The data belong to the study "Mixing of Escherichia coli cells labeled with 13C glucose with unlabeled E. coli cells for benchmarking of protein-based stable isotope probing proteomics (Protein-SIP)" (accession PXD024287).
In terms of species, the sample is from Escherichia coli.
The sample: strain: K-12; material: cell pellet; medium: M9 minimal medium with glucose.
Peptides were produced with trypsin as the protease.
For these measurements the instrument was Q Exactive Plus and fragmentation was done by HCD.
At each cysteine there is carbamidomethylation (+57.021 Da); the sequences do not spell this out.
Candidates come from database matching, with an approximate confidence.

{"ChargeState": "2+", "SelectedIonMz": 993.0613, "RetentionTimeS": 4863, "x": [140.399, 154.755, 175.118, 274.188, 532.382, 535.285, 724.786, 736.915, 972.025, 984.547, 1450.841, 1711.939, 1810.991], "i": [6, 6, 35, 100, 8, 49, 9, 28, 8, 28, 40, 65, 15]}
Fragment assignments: 175.118 is y1 +R; 274.188 is y2 +V; 1450.841 is y14; 535.285 is b5; 1711.939 is b17; 1810.991 is b18 +V; 984.547 is prec-NH3(2+)
Proposed peptide: KVVADIAGVPAQINIAEVR with a sodium ion in place of a proton (+21.982 Da); the site is not settled, 40%